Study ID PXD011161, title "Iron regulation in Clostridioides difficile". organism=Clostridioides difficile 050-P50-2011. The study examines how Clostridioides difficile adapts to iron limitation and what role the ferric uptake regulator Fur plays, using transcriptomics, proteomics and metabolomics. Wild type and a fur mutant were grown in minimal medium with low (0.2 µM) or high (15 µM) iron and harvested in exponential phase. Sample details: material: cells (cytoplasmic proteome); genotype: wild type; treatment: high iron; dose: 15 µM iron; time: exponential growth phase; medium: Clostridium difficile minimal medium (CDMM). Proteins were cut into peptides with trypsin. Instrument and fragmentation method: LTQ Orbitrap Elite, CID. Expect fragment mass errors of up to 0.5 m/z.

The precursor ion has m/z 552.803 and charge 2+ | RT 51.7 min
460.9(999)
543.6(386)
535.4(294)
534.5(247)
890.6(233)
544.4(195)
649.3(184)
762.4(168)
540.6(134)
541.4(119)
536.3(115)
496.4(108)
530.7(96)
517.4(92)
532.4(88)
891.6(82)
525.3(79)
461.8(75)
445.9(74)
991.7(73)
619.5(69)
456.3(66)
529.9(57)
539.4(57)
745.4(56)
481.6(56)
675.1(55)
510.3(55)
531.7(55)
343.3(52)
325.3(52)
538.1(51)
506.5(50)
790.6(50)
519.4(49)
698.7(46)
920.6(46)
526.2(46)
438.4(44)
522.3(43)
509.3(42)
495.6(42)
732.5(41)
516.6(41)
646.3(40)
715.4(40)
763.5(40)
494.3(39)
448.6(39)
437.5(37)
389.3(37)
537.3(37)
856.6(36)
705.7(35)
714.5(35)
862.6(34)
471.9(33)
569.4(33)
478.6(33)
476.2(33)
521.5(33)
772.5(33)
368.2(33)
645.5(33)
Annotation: 543.6: p-H2O^2, 890.6: y7, 649.3: y5, 762.4: y6, 536.3: y4, 496.4: y8^2, 891.6: y7 13C, 456.3: b4, 745.4: y6-NH3, 343.3: b3, 763.5: y6 13C, 389.3: y3-H2O, 537.3: y4 13C, 569.4: b5
Proposed peptide: ITQLLEEMK
ID confidence: 0.99
Mods: none
Elemental formula: C48H85N11O16S
Matched intensity: 28%
Bond coverage: 5 of 8
Stretches of unproven order: E6-K9